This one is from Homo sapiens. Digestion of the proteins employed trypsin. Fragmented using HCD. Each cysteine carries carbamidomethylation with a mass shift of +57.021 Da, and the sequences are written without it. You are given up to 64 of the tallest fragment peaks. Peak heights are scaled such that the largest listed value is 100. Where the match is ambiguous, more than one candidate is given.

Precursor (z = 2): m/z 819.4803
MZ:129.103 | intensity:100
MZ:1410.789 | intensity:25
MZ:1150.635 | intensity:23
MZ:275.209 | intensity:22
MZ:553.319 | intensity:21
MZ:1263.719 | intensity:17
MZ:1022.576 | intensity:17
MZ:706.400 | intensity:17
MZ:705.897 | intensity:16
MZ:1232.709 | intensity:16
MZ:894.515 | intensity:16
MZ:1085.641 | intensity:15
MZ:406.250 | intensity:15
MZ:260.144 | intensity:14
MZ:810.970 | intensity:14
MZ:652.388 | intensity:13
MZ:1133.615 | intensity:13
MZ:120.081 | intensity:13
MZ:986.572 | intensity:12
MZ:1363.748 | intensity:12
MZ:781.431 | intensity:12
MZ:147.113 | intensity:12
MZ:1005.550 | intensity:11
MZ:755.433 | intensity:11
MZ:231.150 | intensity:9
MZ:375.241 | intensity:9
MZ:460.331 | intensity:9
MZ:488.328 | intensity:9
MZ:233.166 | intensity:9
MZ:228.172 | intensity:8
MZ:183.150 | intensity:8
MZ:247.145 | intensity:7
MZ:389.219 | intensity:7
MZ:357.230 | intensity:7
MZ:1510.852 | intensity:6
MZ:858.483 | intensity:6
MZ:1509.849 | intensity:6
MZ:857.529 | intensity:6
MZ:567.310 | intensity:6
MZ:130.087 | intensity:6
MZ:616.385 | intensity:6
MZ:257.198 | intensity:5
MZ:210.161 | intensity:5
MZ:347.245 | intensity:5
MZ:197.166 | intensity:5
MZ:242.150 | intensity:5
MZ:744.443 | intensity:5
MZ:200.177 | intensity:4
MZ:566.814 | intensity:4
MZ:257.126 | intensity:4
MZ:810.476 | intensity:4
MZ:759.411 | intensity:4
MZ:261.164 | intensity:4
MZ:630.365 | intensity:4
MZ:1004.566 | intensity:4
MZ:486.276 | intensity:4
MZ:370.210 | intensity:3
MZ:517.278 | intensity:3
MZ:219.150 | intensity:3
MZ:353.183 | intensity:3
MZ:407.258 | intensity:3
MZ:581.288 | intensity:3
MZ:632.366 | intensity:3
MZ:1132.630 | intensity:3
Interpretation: KVFLQQLEVFMKK
Estimated confidence: secure, 99%
Molecular formula: C78H128N18O18S
Error: +5.2 ppm
Protein: Betaine--homocysteine S-methyltransferase 1 (BHMT, Q93088)
Measured neutral mass: 1636.946 Da
Stretches of unproven order: none
What each peak is: y1 at 147.113, y2 at 275.209, y3 at 406.250, y4 at 553.319, y5 at 652.388, y6 at 781.431, y7 at 894.515, y8 at 1022.576, y9 at 1150.635, y10 at 1263.719, y10^2 at 632.366, y11 at 1410.789, y11^2 at 705.897, y12 at 1509.849, y12^2 at 755.433, b2 at 228.172, b3 at 375.241, b4 at 488.328, b5 at 616.385, b6 at 744.443, b7 at 857.529, b8 at 986.572, b9 at 1085.641, b10 at 1232.709, b11 at 1363.748, y1-H2O at 129.103, y1-NH3 at 130.087, y2-H2O at 257.198, y3-NH3 at 389.219, y8-H2O at 1004.566, y8-NH3 at 1005.550, y9-H2O at 1132.630, y9-NH3 at 1133.615, y9-H2O^2 at 566.814, y9-NH3^2 at 567.310, b2-H2O at 210.161, b3-H2O at 357.230, a2 at 200.177, a3 at 347.245, a4 at 460.331, precursor-H2O^2 at 810.476, precursor-NH3^2 at 810.970, int VF-CO at 219.150, int LQ at 242.150, int VF at 247.145, int QQ at 257.126, int MK at 260.144, int LQQ at 370.210, int FLQQ at 517.278, imm F at 120.081, y11^2 isotope at 706.400, y12 isotope at 1510.852